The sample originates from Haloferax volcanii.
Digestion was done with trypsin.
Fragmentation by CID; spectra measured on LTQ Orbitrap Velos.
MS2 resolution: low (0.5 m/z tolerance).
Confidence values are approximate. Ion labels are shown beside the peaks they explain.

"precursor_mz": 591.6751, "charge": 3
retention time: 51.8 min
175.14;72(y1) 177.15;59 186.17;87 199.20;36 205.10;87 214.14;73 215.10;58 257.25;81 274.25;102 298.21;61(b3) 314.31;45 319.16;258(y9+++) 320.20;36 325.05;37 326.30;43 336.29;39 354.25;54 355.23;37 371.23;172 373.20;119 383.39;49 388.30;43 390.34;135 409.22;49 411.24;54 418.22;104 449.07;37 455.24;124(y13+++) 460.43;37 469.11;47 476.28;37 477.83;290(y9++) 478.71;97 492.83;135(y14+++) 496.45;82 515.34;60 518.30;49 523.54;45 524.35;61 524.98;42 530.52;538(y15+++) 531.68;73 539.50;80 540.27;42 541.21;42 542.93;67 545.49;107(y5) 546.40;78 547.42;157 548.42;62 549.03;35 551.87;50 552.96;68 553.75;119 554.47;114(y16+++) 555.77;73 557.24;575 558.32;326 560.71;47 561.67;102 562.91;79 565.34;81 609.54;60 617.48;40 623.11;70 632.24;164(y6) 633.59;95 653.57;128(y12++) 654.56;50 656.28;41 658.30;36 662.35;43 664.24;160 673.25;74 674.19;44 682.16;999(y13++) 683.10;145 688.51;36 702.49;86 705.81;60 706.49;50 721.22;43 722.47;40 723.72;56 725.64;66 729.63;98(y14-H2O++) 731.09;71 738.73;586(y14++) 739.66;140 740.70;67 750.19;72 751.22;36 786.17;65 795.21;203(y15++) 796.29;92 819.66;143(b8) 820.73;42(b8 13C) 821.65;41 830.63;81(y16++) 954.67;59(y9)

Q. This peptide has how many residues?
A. 17 residues in total.

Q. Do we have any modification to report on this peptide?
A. None to report.

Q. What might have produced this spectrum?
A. LAIIGHVDHGKSTLVGR
Confidence in the match: 0.99

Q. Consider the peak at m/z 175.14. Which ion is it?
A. The ion at m/z 175.14 is y1, corresponding to the last residue (R), charge 1+.

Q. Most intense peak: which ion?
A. The ion y13++ accounts for m/z 682.16: the last 13 residues (GHVDHGKSTLVGR), charge 2+.

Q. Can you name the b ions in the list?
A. b3 and b8.